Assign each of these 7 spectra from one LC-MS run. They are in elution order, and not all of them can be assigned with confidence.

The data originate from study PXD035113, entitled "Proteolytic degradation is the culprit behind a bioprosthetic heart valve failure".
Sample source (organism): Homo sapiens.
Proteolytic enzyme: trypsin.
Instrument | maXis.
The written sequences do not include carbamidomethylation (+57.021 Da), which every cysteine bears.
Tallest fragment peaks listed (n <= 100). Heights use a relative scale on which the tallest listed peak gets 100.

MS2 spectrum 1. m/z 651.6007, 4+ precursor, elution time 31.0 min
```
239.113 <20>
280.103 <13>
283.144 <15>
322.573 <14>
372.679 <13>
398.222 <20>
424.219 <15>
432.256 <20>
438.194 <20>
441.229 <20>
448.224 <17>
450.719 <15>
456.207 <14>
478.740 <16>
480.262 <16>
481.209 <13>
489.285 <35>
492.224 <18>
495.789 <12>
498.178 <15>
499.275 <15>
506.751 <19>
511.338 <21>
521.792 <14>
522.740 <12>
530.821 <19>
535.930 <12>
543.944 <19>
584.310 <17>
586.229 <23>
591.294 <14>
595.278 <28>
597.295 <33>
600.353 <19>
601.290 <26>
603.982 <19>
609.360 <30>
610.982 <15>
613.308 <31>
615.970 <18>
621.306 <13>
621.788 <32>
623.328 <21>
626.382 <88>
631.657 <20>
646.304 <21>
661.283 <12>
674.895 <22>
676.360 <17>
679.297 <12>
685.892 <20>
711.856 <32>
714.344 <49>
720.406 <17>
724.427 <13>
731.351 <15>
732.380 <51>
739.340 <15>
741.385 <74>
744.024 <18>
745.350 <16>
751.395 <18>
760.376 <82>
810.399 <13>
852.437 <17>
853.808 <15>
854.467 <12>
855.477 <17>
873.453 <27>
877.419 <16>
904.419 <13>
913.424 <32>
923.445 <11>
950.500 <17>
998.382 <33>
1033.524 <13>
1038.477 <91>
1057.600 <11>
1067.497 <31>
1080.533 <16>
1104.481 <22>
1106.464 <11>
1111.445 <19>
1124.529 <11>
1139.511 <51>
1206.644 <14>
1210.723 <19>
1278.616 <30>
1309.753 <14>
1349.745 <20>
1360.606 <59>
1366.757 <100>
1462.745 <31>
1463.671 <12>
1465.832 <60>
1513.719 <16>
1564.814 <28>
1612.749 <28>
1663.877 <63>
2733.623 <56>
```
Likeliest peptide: LFHTNFYDTVGTIQLINDHVKK
How sure: 90%
Molecular formula: C120H183N31O34
Share of listed intensity explained: 19%
Bond coverage: 10 of 21
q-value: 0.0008
Residues the ladder does not order: F2-H3, V10-D18, V20-K22
What each peak is:
- y4+, 511.338
- y21++++, 623.328
- b3+ +LFH, 398.222
- b4+ +T, 499.275
- b5+ +N, 613.308
- b6+ +F, 760.376
- b7+ +Y, 923.445
- b8+ +D, 1038.477
- b9+ +T, 1139.511
- b19+++, 744.024
- y12-NH3++, 674.895
- y13-NH3++, 724.427
- y15-NH3+, 1663.877
- b14-H2O++, 810.399

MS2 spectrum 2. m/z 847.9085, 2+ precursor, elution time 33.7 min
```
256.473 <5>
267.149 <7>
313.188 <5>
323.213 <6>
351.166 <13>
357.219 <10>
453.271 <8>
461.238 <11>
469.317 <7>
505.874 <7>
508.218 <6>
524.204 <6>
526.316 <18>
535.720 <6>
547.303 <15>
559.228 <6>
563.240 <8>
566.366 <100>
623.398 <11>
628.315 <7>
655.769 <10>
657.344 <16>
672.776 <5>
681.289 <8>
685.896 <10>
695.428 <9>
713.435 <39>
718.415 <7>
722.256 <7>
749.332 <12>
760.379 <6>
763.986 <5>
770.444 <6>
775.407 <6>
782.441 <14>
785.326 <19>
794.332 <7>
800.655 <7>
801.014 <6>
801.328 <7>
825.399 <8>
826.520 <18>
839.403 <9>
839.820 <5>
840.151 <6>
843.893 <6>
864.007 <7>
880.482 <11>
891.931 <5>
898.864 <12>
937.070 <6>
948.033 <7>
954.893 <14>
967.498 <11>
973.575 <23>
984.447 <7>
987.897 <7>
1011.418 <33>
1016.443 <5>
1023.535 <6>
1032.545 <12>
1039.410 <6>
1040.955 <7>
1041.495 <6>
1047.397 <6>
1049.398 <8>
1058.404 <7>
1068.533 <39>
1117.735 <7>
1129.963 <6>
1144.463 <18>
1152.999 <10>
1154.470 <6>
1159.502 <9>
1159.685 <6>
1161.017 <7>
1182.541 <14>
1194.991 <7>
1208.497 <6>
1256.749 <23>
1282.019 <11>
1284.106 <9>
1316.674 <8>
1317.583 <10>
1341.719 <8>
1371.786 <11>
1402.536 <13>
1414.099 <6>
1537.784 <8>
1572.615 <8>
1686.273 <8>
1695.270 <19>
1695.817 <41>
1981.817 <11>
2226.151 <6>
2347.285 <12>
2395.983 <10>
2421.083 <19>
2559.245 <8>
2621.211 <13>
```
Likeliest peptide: ASGYTFTSYGISWVR
How sure: 90%
Molecular formula: C79H111N19O23
Share of listed intensity explained: 9%
Bond coverage: 5 of 14
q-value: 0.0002
Residues the ladder does not order: A1-Y4, T5-F6, Y9-I11, S12-R15
What each peak is:
- y4+, 547.303
- y7+ +YGI, 880.482
- y8+ +S, 967.498
- y9+ +T, 1068.533
- y11+ +TF, 1316.674
- y13-NH3++, 760.379
- p-NH3++, 839.403

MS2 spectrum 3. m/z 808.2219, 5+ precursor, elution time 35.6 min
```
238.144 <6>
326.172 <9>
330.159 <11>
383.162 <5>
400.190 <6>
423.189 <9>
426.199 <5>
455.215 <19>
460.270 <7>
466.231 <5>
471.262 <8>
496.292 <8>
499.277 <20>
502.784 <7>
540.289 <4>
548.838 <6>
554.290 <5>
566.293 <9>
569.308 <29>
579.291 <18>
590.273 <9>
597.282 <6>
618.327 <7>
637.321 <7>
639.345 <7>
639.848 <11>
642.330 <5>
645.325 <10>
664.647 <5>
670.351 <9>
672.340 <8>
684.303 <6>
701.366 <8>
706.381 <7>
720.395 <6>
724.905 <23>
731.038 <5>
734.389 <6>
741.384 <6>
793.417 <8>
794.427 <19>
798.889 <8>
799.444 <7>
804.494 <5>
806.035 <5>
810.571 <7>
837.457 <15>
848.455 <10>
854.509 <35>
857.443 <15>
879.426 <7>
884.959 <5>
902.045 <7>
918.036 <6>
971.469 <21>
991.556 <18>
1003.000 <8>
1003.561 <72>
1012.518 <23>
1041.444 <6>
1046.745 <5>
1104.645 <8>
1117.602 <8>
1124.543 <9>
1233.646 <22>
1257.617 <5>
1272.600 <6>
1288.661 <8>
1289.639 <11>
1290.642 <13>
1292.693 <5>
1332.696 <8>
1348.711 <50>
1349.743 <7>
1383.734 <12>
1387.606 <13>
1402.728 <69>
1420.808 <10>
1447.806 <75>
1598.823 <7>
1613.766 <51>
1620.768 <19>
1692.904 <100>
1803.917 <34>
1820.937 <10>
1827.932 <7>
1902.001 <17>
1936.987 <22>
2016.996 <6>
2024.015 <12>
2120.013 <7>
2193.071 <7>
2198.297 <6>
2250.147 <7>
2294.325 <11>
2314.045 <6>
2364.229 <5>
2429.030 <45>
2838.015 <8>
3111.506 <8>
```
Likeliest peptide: AVLHIGEKGTEAAAVPEVELSDQPENTFLHPIIQIDR
How sure: 90%
Molecular formula: C179H286N48O58
Share of listed intensity explained: 33%
Bond coverage: 12 of 36
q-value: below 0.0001
Residues the ladder does not order: A1-E7, K8-A13, P16-E17, V18-E19, L20-S21, P24-F28, P31-R37
What each peak is:
- y7+, 854.509
- y8+ +H, 991.556
- y8++, 496.292
- y9+ +L, 1104.645
- y14+, 1692.904
- y15+ +Q, 1820.937
- y20+, 2364.229
- b7+, 720.395
- b13++, 639.345
- b14+ +A, 1348.711
- b15+ +V, 1447.806
- b17++ +PE, 837.457
- b19+ +VE, 1902.001
- b21+++ +LS, 701.366
- y12-H2O++, 724.905
- y15-NH3+, 1803.917
- y17-H2O++, 1003.000
- b11-H2O+, 1117.602
- VPE internal, 326.172
- PEVE internal, 455.215

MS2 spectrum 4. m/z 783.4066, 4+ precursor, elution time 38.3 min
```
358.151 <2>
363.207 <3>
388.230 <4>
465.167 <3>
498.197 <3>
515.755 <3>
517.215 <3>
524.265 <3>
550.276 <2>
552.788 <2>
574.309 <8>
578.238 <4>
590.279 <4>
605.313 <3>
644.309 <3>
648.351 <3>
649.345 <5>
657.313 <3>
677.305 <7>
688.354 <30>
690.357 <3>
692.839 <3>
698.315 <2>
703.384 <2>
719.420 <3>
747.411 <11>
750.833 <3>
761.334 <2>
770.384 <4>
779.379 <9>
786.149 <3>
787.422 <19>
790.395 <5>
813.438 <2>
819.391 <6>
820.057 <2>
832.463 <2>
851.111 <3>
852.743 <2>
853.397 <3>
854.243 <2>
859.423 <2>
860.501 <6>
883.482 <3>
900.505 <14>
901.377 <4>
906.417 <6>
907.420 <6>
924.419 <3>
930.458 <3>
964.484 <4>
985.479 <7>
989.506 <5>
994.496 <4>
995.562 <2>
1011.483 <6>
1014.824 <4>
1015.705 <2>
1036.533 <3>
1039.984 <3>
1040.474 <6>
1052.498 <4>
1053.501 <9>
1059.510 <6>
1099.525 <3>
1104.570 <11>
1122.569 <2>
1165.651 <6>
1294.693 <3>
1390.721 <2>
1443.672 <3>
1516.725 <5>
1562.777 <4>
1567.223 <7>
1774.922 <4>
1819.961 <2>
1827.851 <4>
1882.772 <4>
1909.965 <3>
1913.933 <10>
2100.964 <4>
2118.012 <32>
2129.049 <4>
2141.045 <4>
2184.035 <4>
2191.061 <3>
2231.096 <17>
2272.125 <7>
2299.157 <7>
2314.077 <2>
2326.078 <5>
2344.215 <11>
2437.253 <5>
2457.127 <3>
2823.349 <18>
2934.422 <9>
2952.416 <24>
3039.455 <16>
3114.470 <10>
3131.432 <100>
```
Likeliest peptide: RYTLNVLEDLGDGQKANDDIIVNWVNR
How sure: 90%
Molecular formula: C136H216N40O45
Share of listed intensity explained: 28%
Bond coverage: 11 of 26
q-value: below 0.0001
Residues the ladder does not order: R1-N5, E8-D9, G11-D19, V25-R27
What each peak is:
- y3+ +VNR, 388.230
- y4+ +W, 574.309
- y5+ +N, 688.354
- y6+ +V, 787.422
- y7+ +I, 900.505
- y17+, 1913.933
- b5+, 648.351
- b6+ +V, 747.411
- b7+ +L, 860.501
- b9+ +ED, 1104.570
- b9++, 552.788
- b19+, 2118.012
- b19++, 1059.510
- b20+ +I, 2231.096
- y7-NH3+, 883.482
- b14-NH3++, 779.379
- a6+, 719.420

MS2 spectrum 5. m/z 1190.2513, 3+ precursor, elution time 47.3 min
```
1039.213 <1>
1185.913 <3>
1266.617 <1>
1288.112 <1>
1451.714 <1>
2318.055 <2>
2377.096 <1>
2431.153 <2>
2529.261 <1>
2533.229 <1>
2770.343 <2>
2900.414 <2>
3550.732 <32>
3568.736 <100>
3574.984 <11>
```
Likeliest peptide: QPGCLLEQLVLYDIYWSEEMEDRLQALEK
How sure: 60%
What each peak is:
- y18+, 2318.055
- y19+ +L, 2431.153
- y23+, 2900.414
- p+, 3568.736

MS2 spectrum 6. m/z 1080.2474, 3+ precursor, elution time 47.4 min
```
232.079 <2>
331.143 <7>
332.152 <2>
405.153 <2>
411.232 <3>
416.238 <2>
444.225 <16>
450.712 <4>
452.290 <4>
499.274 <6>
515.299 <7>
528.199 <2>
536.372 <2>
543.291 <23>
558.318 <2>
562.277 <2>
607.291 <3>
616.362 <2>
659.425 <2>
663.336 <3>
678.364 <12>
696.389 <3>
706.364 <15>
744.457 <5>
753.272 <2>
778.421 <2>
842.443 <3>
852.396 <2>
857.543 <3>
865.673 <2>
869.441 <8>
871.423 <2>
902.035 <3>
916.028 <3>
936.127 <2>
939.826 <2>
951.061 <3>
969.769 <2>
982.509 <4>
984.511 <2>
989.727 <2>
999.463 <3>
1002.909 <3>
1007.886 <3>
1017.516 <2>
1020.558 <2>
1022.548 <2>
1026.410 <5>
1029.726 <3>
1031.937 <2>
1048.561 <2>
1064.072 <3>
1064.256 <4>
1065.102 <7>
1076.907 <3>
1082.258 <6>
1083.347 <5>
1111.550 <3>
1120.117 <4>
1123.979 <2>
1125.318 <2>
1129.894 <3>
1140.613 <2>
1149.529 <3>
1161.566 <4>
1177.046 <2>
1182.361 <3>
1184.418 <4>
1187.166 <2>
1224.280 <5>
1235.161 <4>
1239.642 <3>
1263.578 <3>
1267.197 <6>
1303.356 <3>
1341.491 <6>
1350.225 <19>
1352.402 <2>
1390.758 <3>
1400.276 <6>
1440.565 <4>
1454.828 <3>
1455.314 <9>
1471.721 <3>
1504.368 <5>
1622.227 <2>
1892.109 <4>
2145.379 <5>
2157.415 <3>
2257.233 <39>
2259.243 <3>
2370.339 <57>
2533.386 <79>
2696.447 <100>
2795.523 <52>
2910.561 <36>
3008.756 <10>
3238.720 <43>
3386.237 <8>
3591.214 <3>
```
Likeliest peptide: ACVIVYYIEDDGEIISDVLKIPVQLVFK
How sure: 90%
Molecular formula: C151H240N32O44S
Share of listed intensity explained: 59%
Bond coverage: 8 of 27
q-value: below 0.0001
Residues the ladder does not order: A1-C2, D10-K28
What each peak is:
- y20+, 2257.233
- y21+ +I, 2370.339
- y22+ +Y, 2533.386
- y22++, 1267.197
- y23+ +Y, 2696.447
- y24+ +V, 2795.523
- y25++ +I, 1454.828
- b2+ +AC, 232.079
- b3+ +V, 331.143
- b4+ +I, 444.225
- b5+ +V, 543.291
- b6+ +Y, 706.364
- b8+ +YI, 982.509
- b9+ +E, 1111.550
- y20-H2O++, 1120.117
- a5+, 515.299
- a6+, 678.364
- p+, 3238.720

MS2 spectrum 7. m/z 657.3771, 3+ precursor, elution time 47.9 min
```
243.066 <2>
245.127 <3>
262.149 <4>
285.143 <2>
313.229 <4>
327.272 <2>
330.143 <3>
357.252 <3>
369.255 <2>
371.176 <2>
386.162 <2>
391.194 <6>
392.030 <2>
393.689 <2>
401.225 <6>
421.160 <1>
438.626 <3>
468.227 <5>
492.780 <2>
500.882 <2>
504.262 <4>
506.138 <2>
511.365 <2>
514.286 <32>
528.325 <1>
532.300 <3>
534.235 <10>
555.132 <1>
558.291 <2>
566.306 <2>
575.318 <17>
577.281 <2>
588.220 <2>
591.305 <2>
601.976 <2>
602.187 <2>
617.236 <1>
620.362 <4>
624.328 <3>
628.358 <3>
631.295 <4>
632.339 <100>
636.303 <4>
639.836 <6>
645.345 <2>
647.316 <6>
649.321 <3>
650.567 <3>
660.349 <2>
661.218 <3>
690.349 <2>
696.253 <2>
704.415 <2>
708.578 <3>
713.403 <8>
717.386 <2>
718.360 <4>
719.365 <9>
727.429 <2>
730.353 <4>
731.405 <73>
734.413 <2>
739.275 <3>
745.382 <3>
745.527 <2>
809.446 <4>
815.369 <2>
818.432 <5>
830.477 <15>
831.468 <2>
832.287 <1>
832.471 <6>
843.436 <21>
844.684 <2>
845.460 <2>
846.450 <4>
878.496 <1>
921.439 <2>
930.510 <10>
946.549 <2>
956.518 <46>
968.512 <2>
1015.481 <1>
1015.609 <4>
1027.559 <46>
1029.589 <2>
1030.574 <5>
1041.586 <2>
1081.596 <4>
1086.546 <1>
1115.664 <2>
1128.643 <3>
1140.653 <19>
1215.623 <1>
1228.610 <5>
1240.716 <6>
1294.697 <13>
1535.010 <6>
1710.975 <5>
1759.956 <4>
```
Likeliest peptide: VPIPCYLIALVVGALESR
How sure: 99%
Molecular formula: C91H152N22O24S
Share of listed intensity explained: 59%
Bond coverage: 10 of 17
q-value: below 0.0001
Residues the ladder does not order: V1-Y6, A14-L15, S17-R18
What each peak is:
- y2+ +SR, 262.149
- y3+ +E, 391.194
- y5+ +AL, 575.318
- y6+ +G, 632.339
- y7+ +V, 731.405
- y8+ +V, 830.477
- b6+, 730.353
- b7+ +L, 843.436
- b8+ +I, 956.518
- b9+ +A, 1027.559
- b10+ +L, 1140.653
- y2-NH3+, 245.127
- y5-NH3+, 558.291
- y7-H2O+, 713.403
- y16-H2O++, 878.496
- IPC internal, 371.176
- PIPC internal, 468.227
- IPCY internal, 534.235
- PIPCY internal, 631.295
- PCYLIA internal, 718.360